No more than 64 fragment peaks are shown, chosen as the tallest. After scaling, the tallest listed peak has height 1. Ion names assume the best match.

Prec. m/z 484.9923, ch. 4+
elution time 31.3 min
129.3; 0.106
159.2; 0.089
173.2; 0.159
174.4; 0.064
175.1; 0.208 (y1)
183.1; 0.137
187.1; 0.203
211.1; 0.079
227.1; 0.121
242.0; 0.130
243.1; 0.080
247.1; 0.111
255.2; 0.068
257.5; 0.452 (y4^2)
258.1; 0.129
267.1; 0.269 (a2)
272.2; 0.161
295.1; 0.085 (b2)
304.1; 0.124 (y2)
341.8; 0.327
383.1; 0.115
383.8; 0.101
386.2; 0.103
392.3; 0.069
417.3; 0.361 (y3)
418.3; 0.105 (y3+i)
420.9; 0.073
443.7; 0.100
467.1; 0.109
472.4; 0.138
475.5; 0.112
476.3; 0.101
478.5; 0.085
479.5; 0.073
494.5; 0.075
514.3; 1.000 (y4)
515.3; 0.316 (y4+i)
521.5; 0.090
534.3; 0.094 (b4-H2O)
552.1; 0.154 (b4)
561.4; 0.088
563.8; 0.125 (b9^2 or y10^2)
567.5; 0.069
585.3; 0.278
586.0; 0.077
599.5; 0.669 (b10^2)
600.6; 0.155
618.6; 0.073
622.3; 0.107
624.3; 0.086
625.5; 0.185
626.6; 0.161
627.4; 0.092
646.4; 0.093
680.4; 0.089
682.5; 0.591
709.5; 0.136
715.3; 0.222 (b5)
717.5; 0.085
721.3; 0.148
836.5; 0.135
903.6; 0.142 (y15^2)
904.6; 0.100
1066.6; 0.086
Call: MYKEYPKGEAPEPLER
Est. probability: 0.99
PTMs: none | Calculated mass: 1935.9400 Da | Error: +0.0 ppm | Share of listed intensity explained: 41% | Backbone bonds with an ion: 9 of 15 | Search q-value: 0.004 | Order taken from the database: K3-E4, P6-A10, P11-E12

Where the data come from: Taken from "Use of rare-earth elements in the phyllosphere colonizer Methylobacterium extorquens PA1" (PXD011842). The material is from Methylorubrum extorquens PA1. Experimental condition: strain: PA1; material: bacterial cells; setting: in planta (Arabidopsis thaliana phyllosphere). The peptides result from digestion with trypsin. Recorded with HCD fragmentation (instrument: Orbitrap Fusion). Fragments were measured at unit resolution, so match them within 0.5 m/z.